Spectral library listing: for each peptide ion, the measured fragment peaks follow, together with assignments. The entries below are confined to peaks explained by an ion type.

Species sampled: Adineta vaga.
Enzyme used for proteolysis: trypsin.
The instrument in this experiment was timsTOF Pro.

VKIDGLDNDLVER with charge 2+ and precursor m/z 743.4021
	228.1706,13.4 b2+
	304.1605,10.0 y2+
	313.2605,3.7 a3+
	323.2449,10.5 b3-H2O+
	341.2540,22.3 b3+
	403.2324,11.9 y3+
	442.2266,5.4 NDLV internal
	456.2828,36.3 b4+
	513.3041,9.1 b5+
	516.3160,26.2 y4+
	598.3956,4.4 a6+
	621.3040,3.1 y11-NH3++
	626.3909,11.2 b6+
	629.8178,17.2 y11++
	631.3399,13.4 y5+
	685.3503,5.0 y12-NH3++
	685.8558,7.4 y12-NH3++ iso1
	693.8674,100.0 y12++
	734.3937,20.2 precursor-H2O++
	734.8892,24.3 precursor-NH3++
	741.4130,19.0 b7+
	745.3905,61.8 y6+
	860.4133,53.2 y7+
	970.4816,6.6 b9+
	973.4979,13.6 y8+
	1030.5154,69.2 y9+
	1083.5690,3.0 b10+
	1128.5273,4.1 y10-NH3+
	1145.5409,88.5 y10+
	1182.6400,5.3 b11+
	1258.6284,76.5 y11+
Conf.: firm

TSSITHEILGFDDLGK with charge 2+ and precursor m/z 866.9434
	317.2209,32.7 y3+
	371.1948,11.7 b4-H2O+
	389.1963,22.1 b4+
	472.2375,12.9 b5-H2O+
	547.2668,14.9 y5+
	609.3081,36.3 b6-H2O+
	622.3160,33.2 y11++
	627.3045,33.6 b6+
	672.8446,26.1 y12++
	673.3496,28.5 y12++ iso1
	729.3870,22.3 y13++
	729.8842,23.3 y13++ iso1
	751.3634,94.7 y7+
	756.3505,73.5 b7+
	765.3784,14.4 b14++
	772.9045,14.8 y14++
	857.9316,31.3 precursor-H2O++
	858.4360,68.1 precursor-NH3++
	864.4487,44.4 y8+
	869.4322,100.0 b8+
	977.5355,40.3 y9+
	982.5198,53.1 b9+
	1106.5687,26.4 y10+
	1243.6331,11.4 y11+
	1244.6415,11.9 y11+ iso1
	1416.6578,18.3 b13+
Conf.: firm

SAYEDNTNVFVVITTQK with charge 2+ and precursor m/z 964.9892
	359.1913,21.7 y3-NH3+
	477.2677,90.5 y4+
	566.2178,19.4 b5+
	590.3487,63.6 y5+
	680.2592,19.4 b6+
	689.4204,62.5 y6+
	730.8982,23.6 y13-H2O++
	781.3035,22.1 b7+
	788.4879,17.3 y7+
	885.9466,18.6 y15++
	935.5560,100.0 y8+
	956.4747,28.8 precursor-NH3++
	1148.6710,27.0 y10+
Conf.: firm

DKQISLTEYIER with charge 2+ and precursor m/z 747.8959
	226.1177,8.5 b2-H2O+
	244.1300,9.9 b2+
	304.1611,2.5 y2+
	354.1785,17.7 b3-H2O+
	355.1610,3.5 b3-NH3+
	372.1895,39.3 b3+
	417.2471,6.2 y3+
	457.2784,8.9 a4+
	467.2614,7.4 b4-H2O+
	468.2463,6.3 b4-NH3+
	485.2731,36.2 b4+
	544.3079,3.0 a5+
	554.2960,3.7 b5-H2O+
	555.2754,4.2 b5-NH3+
	572.3035,15.6 b5+
	580.3104,12.2 y4+
	617.3306,15.9 y10-H2O++
	626.3366,6.6 y10++
	657.3929,3.1 a6+
	667.3788,6.8 b6-H2O+
	685.3897,14.4 b6+
	690.3824,13.9 y11++
	690.8843,16.9 y11++ iso1
	709.3539,16.9 y5+
	738.8878,12.4 precursor-H2O++
	739.3814,24.9 precursor-NH3++
	768.4271,2.5 b7-H2O+
	786.4390,3.0 b7+
	810.4002,40.3 y6+
	915.4739,5.3 b8+
	923.4852,35.5 y7+
	992.5085,3.7 y8-H2O+
	993.4926,2.6 y8-NH3+
	1010.5171,100.0 y8+
	1078.5454,2.6 b9+
	1123.5997,47.1 y9+
	1234.6270,5.3 y10-NH3+
	1251.6541,32.3 y10+
Conf.: firm

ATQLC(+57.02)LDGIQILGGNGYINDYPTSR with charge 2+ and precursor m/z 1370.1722
	283.1437,23.0 b3-H2O+
	301.1468,9.5 b3+
	414.2415,14.5 b4+
	460.2516,100.0 y4+
	556.2549,10.0 b5-H2O+
	574.2598,13.2 b5+
	623.3137,45.5 y5+
	687.3475,41.3 b6+
	738.3438,7.2 y6+
	802.3719,27.4 b7+
	852.3829,72.1 y7+
	859.3873,11.4 b8+
	954.4664,13.1 b9-H2O+
	965.4610,13.6 y8+
	972.4872,38.9 b9+
	1100.5406,22.8 b10+
	1213.6255,28.0 b11+
	1326.7029,21.4 b12+
	1361.1648,18.3 precursor-H2O++
	1361.6681,61.4 precursor-NH3++
	1383.7563,11.4 b13+
	1413.6484,20.1 y13+
	1526.7344,17.0 y14+
	1639.8074,10.2 y15+
Conf.: firm